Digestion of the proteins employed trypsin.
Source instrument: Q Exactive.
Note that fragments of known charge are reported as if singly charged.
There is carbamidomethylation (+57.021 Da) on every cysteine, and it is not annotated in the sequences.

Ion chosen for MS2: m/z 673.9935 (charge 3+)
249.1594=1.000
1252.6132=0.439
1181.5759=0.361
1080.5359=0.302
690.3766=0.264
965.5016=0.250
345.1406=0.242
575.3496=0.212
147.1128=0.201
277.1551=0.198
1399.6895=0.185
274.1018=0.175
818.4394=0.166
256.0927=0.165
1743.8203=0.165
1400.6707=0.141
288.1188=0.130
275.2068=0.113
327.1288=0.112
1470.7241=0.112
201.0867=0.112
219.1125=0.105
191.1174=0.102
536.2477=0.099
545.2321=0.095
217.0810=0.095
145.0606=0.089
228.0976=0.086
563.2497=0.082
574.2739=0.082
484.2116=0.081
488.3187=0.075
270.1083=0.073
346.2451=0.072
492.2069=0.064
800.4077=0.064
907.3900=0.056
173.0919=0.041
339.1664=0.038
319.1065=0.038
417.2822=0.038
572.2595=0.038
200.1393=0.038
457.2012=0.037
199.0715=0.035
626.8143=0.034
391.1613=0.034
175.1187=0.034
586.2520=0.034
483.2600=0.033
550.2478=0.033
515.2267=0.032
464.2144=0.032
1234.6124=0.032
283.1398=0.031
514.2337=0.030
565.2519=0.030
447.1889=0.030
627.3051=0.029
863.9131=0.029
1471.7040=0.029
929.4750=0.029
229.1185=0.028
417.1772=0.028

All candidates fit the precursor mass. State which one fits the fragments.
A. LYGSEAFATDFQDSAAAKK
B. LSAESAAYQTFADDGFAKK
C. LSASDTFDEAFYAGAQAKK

A fits best.

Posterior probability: 99%
Matched peaks: {"a2": 249.1594, "y12": 1252.6132, "y11": 1181.5759, "y10": 1080.5359, "y7": 690.3766, "y9": 965.5016, "internal GSEA": 345.1406, "y6": 575.3496, "y1": 147.1128, "b2": 277.1551, "y13": 1399.6895, "internal GSE": 274.1018, "y8": 818.4394, "internal GSE-H2O": 256.0927, "y17": 1743.8203, "internal SEA": 288.1188, "y2": 275.2068, "y14": 1470.7241, "internal EA": 201.0867, "internal AF": 219.1125, "internal AF-CO": 191.1174, "internal SE": 217.0810, "internal GS": 145.0606, "y5": 488.3187, "internal SEA-H2O": 270.1083, "y3": 346.2451, "internal TDFQ": 492.2069, "internal AT": 173.0919, "y4": 417.2822, "internal AK": 200.1393, "internal SE-H2O": 199.0715, "y12++": 626.8143, "internal DFQ": 391.1613, "y9++": 483.2600, "b5": 550.2478, "y12-H2O": 1234.6124, "y17-NH3++": 863.9131}